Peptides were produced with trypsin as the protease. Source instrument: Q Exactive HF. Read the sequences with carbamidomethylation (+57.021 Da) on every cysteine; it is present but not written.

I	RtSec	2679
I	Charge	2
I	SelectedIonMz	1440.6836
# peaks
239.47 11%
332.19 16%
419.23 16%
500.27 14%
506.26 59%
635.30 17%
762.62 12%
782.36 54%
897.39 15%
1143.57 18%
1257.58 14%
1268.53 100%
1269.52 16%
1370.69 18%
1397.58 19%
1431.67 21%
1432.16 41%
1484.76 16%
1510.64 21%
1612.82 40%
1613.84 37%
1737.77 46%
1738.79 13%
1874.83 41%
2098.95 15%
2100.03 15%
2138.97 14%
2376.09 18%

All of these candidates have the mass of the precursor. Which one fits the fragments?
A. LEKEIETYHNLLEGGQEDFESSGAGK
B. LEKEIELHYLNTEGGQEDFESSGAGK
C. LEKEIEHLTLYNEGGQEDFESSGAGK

Option A.

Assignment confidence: firm
Annotation:
332.19,y4+
419.23,y5+
500.27,b4+
506.26,y6+
635.30,y7+
782.36,y8+
897.39,y9+
1143.57,b9+
1268.53,y13+
1370.69,b11+
1397.58,y14+
1431.67,precursor-H2O++
1432.16,precursor-NH3++
1510.64,y15+
1612.82,b13+
1737.77,y17+
1874.83,y18+
2098.95,b18+
2138.97,y20+